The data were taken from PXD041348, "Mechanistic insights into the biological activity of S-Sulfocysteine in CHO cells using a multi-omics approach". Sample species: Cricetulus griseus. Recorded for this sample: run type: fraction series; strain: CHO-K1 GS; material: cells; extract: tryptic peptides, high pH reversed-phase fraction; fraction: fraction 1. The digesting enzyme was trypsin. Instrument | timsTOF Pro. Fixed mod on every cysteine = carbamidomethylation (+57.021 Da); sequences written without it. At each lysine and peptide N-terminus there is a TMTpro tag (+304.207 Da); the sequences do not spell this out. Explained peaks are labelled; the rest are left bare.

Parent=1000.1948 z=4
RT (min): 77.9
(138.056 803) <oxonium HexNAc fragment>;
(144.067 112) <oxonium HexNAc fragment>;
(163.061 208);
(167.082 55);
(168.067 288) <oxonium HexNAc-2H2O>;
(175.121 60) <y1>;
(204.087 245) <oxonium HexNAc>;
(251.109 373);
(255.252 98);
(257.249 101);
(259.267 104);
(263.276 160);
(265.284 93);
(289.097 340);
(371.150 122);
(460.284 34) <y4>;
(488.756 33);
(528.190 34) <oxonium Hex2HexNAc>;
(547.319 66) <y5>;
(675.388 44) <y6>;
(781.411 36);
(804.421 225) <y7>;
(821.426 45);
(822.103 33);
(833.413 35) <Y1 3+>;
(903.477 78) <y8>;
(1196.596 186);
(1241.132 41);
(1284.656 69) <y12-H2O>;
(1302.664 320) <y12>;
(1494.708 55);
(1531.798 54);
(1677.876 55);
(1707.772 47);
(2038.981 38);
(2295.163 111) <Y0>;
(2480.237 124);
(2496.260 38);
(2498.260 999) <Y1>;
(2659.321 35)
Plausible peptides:
* VNASTTDPNSTVEQSALTR, carrying an N-glycan of composition HexNAc2Hex8 (+1702.581 Da) at an undetermined site: 90%